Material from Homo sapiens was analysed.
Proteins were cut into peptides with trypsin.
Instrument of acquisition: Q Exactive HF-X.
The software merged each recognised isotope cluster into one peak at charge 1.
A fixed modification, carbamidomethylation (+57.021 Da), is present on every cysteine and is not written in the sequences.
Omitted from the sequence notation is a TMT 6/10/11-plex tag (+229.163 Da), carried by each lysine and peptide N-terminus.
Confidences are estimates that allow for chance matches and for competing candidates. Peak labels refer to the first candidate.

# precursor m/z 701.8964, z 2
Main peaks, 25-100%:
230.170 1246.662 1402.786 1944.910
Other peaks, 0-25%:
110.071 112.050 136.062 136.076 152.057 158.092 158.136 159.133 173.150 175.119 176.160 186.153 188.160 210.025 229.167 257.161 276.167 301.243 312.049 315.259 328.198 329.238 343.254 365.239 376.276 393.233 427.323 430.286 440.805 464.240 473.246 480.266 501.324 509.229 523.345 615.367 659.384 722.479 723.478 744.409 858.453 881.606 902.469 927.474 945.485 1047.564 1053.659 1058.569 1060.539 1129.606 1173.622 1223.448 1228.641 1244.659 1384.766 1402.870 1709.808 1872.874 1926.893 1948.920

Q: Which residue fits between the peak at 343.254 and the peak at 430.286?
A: Difference 87.032, in line with serine (S) (residue mass 87.032).

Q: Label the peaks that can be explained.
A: 175.119 [y1+], 659.384 [y6+], 902.469 [y8+], 1060.539 [y10+], 343.254 [b1+], 430.286 [b2+], 501.324 [b3+], 615.367 [b4+], 744.409 [b5+], 858.453 [b6+], 945.485 [b7+], 1058.569 [b8+], 1129.606 [b9+], 158.092 [y1-NH3+], 257.161 [y2-NH3+], 328.198 [y3-NH3+], 927.474 [b7-H2O+], 315.259 [a1+], 1402.786 [precursor+], 230.170 [tag ion]

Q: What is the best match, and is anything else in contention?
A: ISANENSLAVR [0.99]

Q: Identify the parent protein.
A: LIM domain and actin-binding protein 1 (LIMA1, Q9UHB6), residues 325 to 335.